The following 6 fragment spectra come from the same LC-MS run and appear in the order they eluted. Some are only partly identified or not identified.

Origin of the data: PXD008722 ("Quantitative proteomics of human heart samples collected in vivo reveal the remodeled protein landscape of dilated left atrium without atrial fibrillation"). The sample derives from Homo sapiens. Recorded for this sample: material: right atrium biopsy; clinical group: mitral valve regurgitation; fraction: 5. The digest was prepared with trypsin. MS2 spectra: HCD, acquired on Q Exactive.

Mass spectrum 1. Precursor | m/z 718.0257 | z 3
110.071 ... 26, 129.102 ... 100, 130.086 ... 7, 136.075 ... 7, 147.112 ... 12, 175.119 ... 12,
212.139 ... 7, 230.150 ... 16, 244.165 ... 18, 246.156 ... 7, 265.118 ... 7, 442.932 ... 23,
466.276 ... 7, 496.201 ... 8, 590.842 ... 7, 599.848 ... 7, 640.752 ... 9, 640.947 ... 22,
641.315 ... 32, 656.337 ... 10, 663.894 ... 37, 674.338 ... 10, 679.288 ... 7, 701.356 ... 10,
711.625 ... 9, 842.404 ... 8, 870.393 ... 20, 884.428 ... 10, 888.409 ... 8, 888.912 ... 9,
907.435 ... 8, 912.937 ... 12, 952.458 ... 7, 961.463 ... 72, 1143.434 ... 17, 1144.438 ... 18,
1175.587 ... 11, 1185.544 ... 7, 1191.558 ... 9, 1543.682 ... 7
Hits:
* TKPGPEDKLHDQC(cam)SPWKK at M+1 (confidence 90%)
Modifications: carbamidomethylation on C13
Intensity explained: 50%
Backbone bonds with an ion: 5 of 17
Observed mass: 2151.055 Da (M+1 peak)
Labelled peaks: 129.10 y1-18, 961.46 y16(2+), 641.32 y16(3+), 110.07 imm. H, 230.15 b2, 912.94 y15(2+), 147.11 y1, 884.43 y14(2+), 496.20 int. PGPED, 212.14 b2-18, 130.09 y1-17, 952.46 y16-18(2+), 1185.54 y9

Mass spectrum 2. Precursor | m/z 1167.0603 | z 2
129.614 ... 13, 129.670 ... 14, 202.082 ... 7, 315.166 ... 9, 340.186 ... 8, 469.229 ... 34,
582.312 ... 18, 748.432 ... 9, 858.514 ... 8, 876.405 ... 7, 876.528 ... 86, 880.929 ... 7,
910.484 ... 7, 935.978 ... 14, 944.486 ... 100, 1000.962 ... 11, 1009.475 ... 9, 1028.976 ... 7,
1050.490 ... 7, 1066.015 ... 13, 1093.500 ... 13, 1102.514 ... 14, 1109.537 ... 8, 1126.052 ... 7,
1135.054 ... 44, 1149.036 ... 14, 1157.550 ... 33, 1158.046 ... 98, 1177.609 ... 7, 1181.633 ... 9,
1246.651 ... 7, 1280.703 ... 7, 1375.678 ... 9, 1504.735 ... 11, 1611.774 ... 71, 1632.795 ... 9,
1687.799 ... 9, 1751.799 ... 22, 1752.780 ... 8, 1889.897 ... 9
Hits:
* NSLQEQQEEEEEARKN(deam)LEK at M+1 (confidence 35%)
* NSLQEQQ(deam)EEEEEARKNLEK at M+1 (confidence 25%)
* NSLQEQ(deam)QEEEEEARKNLEK at M+1 (confidence 10%)
* anything else (confidence 30%)
Observed mass: 2332.106 Da (M+1 peak)
Labelled peaks (best match): 1158.05 p-17(2+), 1157.55 p-18(2+), 1093.50 b18(2+), 1066.02 y17(2+), 1000.96 y16-17(2+), 1504.74 y12, 1632.80 y13, 1889.90 y15, 1009.48 y16(2+), 1375.68 y11, 315.17 b3, 1109.54 y18(2+), 880.93 y14(2+), 1028.98 b17(2+), 202.08 b2, 1246.65 y10

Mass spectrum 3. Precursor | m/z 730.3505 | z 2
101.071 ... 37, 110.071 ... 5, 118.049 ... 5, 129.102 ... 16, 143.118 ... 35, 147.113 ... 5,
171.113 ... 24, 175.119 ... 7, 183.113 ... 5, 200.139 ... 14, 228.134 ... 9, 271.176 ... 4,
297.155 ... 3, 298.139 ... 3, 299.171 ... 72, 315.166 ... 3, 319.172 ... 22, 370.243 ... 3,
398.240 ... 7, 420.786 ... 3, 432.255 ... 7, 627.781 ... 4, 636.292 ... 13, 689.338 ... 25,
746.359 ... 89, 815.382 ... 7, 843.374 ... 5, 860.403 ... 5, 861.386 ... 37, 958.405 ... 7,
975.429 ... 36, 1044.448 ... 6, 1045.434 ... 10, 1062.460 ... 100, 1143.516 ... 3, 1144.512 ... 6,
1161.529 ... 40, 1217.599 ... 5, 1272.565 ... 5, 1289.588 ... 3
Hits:
* GIQVSNN(deam)GPC(cam)LGSR (confidence 95%)
Modifications: deamidation on N7 and carbamidomethylation on C10
Intensity explained: 91%
Backbone bonds with an ion: 10 of 13
Observed mass: 1458.686 Da
Labelled peaks: 1062.46 y10, 746.36 y7, 299.17 b3, 1161.53 y11, 101.07 imm. Q, 861.39 y8, 975.43 y9, 143.12 a2, 689.34 y6, 171.11 b2, 319.17 y3, 200.14 int. QV-28, 636.29 y12-18(2+), 1045.43 y10-17, 228.13 int. QV, 398.24 b4, 432.26 y4, 175.12 y1, 958.41 y9-17, 1044.45 y10-18, 1144.51 y11-17, 1272.57 y12-17, 843.37 y8-18, 271.18 a3, 315.17 int. QVS, 1143.52 y11-18, 297.16 int. QVS-18, 1289.59 y12, 370.24 a4

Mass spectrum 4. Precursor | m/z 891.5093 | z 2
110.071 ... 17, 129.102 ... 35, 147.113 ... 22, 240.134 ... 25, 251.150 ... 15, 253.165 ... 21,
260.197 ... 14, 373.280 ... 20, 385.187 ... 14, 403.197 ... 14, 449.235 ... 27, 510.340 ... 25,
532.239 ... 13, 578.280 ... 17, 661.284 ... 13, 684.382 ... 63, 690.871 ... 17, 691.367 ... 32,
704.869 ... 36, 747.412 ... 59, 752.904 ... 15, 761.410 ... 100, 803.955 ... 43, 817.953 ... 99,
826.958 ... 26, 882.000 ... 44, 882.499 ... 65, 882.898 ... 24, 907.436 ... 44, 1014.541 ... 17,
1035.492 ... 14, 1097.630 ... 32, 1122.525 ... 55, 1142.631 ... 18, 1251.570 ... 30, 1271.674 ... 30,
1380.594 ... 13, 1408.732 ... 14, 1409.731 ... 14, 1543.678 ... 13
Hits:
* LRIWDTTQKEHLLK at M+1 (confidence 99%)
Modifications: none
Intensity explained: 68%
Backbone bonds with an ion: 7 of 13
Observed mass: 1781.004 Da (M+1 peak)
Labelled peaks: 761.41 b12(2+), 817.95 b13(2+), 882.50 p-17(2+), 684.38 b5, 747.41 y12-18(2+), 882.00 p-18(2+), 704.87 b11(2+), 129.10 y1-18, 691.37 y11-18(2+)+i, 1097.63 y9, 1271.67 b10, 510.34 y4, 147.11 y1, 253.17 b2-17, 373.28 y3, 1142.63 b9, 110.07 imm. H, 690.87 y11-18(2+), 1014.54 b8, 251.15 int. HL, 752.90 b12-17(2+), 1409.73 b11+i, 260.20 y2, 1408.73 b11

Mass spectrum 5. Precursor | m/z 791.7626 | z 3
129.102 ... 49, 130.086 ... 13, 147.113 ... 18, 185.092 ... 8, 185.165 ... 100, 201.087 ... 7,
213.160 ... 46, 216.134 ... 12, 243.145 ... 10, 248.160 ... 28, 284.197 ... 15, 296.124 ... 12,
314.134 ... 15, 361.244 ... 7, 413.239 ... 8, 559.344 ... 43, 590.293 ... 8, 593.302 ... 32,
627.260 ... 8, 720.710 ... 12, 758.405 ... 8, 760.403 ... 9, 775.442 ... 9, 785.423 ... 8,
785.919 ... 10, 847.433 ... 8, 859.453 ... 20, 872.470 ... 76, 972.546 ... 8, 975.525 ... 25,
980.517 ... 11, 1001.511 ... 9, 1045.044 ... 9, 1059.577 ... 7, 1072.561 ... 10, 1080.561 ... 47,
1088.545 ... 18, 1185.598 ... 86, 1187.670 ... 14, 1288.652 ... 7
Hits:
* VIAENKFGLSKPSEPSEPTITK at M+1 (confidence 99%)
Modifications: none
Intensity explained: 89%
Backbone bonds with an ion: 15 of 21
Observed mass: 2372.266 Da (M+1 peak)
Labelled peaks: 185.17 a2, 1185.60 y11, 872.47 y8, 129.10 y1-18, 1080.56 y20(2+), 213.16 b2, 559.34 y5, 593.30 y11(2+), 248.16 y2, 1088.55 y10, 147.11 y1, 284.20 b3, 314.13 int. PSE, 1187.67 b11, 130.09 y1-17, 216.13 int. SK, 296.12 int. PSE-18, 720.71 y20(3+), 980.52 y18(2+), 785.92 y15(2+), 243.15 int. NK, 1045.04 y19(2+), 1001.51 y9, 758.41 y21(3+), 185.09 int. PS, 785.42 p-18(3+), 413.24 b4, 972.55 b9, 627.26 int. PSEPSE, 201.09 int. AE, 361.24 y3, 1059.58 b10

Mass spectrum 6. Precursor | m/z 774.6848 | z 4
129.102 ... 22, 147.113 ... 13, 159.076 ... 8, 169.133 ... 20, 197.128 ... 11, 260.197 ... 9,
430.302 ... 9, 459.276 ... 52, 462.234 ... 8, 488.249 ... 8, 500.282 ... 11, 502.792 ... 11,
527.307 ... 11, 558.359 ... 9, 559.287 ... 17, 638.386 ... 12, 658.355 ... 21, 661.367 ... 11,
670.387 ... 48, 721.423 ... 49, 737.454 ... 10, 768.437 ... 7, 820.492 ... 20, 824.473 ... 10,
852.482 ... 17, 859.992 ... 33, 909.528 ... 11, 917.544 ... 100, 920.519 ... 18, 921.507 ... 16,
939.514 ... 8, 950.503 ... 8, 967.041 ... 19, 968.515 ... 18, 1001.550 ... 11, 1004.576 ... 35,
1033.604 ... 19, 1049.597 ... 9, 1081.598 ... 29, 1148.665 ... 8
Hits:
* GKASGVGLPGGSLPIKDLAVDSASPVYQAVIK at M+1 (confidence 99%)
Modifications: none
Intensity explained: 81%
Backbone bonds with an ion: 15 of 31
Observed mass: 3094.710 Da (M+1 peak)
Labelled peaks: 917.54 y8, 459.28 y8(2+), 721.42 y6, 670.39 b8, 1004.58 y9, 859.99 b19(2+), 1081.60 b13, 129.10 y1-18, 658.36 int. PVYQAV, 820.49 y7, 169.13 int. PV-28, 967.04 b21(2+), 968.52 b12, 559.29 int. PVYQA, 147.11 y1, 638.39 int. PIKDLA, 500.28 b6, 197.13 int. PV, 502.79 y9(2+), 1001.55 b22-18(2+), 909.53 b20(2+), 260.20 y2, 558.36 y5, 430.30 y4, 950.50 b12-18, 159.08 int. AS, 462.23 int. VYQA, 488.25 int. PVYQ